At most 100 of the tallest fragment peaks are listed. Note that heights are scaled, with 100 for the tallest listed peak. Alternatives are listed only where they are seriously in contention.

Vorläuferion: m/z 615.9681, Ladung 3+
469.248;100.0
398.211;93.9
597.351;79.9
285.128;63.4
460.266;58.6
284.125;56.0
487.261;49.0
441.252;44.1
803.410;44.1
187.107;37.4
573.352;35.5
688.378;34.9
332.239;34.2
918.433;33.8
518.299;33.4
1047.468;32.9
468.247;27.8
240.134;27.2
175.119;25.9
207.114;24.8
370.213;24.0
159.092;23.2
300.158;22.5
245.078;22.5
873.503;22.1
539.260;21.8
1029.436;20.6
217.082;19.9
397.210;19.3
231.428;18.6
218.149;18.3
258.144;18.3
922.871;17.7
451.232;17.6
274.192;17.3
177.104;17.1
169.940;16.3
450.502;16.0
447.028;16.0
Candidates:
1. EKEAVLEEDDDLWVR: very strong
Modifications: none
Calculated mass: 1844.8792 Da
Error: +1.8 ppm
Bond coverage: 9 of 14
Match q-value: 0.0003
From protein: Syntaxin-binding protein 3 (Stxbp3, Q60770)
Precursor neutral mass: 1844.882 Da
Order taken from the database: E1-K2, E3-E7
Peak assignments:
y3+ 460.266
y6+ 803.410
y4+ 573.352
y5+ 688.378
y7+ 918.433
y8+ 1047.468
b2-H2O+ 240.134
y1+ 175.119
imm. W 159.092
internal-EAV 300.158
b2+ 258.144
y2+ 274.192

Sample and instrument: Material from Mus musculus was analysed. The enzyme used for digestion was trypsin. Recorded with HCD fragmentation (instrument: Orbitrap Exploris 480).